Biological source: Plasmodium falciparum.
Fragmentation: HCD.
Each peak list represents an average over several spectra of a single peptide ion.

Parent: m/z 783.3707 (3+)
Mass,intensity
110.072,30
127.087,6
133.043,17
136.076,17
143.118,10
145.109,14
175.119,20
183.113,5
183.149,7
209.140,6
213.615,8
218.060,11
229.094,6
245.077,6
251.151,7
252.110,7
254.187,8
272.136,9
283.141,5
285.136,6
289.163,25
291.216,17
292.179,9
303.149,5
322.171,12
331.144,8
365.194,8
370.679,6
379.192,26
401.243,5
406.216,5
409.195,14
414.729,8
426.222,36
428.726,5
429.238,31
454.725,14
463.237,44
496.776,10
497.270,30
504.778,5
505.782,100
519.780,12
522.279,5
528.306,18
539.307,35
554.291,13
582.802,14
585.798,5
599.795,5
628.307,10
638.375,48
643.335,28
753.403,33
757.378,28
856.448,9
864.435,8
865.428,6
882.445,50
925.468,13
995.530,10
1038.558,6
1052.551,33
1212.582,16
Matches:
  (+144.10)-FHVDNVS(+79.97)LC(+57.02)GIEDVLHNR (99%)
PTMs: an iTRAQ 4-plex tag on the N-terminus, phosphorylation on S7 and carbamidomethylation on C9 | Elemental formula: C95[13C]3H155N29[15N]O33PS | Monoisotopic mass: 2347.0902 Da | Order taken from the database: S7-L8
Peak identities: immonium H = 110.072, immonium C(cam) = 133.043, intact tag = 145.109, y_1 = 175.119, y_3^2 = 213.615, internal-C(+57.02)G = 218.060, internal-ED = 245.077, internal-LH = 251.151, internal-HN = 252.110, y_2-NH3 = 272.136, y_2 = 289.163, b_1 = 292.179, b_4^2 = 322.171, internal-LC(+57.02)G = 331.144, internal-LHN = 365.194, b_5-NH3^2 = 370.679, b_5^2 = 379.192, a_2 = 401.243, y_3-NH3 = 409.195, y_3 = 426.222, b_6^2 = 428.726, b_2 = 429.238, b_7-H3PO4^2 = 463.237, b_8-H3PO4^2 = 519.780, y_4-NH3 = 522.279, b_3 = 528.306, y_4 = 539.307, b_9-H3PO4^2 = 599.795, b_10-H3PO4^2 = 628.307, y_5 = 638.375, b_4 = 643.335, y_6 = 753.403, b_5 = 757.378, b_6 = 856.448, y_7-H2O = 864.435, y_7-H2O+i = 865.428, y_7 = 882.445, b_7-H3PO4 = 925.468, y_8 = 995.530, b_8-H3PO4 = 1038.558, y_9 = 1052.551, y_10 = 1212.582